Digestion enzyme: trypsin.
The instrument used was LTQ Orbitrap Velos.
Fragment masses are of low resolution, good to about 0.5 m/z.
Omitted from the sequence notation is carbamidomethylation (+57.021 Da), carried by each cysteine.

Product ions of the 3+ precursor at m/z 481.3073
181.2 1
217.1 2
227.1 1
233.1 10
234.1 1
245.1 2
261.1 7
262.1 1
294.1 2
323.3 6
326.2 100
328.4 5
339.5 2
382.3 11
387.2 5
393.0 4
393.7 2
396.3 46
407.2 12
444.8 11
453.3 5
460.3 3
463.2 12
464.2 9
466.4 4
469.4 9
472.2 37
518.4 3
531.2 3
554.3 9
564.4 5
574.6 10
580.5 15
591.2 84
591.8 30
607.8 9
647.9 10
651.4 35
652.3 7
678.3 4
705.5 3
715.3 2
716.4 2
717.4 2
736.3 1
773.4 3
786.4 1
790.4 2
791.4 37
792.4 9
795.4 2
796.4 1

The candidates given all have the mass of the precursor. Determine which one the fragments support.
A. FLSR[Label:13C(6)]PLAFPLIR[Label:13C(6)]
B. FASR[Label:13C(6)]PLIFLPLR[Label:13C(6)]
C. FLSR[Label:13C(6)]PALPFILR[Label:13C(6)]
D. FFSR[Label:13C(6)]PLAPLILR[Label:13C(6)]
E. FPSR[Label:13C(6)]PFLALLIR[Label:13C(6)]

C (FLSR[Label:13C(6)]PALPFILR[Label:13C(6)]).

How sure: 99%
Fragment ions:
m/z 326.2: y5(2+)
m/z 591.2: y10(2+)
m/z 396.3: b7(2+)
m/z 791.4: b7
m/z 651.4: y5
m/z 407.2: y3
m/z 444.8: b8(2+)
m/z 233.1: a2
m/z 574.6: b10(2+)
m/z 647.9: y11(2+)
m/z 554.3: y4
m/z 792.4: b7 isotope
m/z 261.1: b2
m/z 652.3: y5 isotope
m/z 387.2: b7-H2O(2+)
m/z 678.3: b6
m/z 518.4: b9(2+)
m/z 773.4: b7-H2O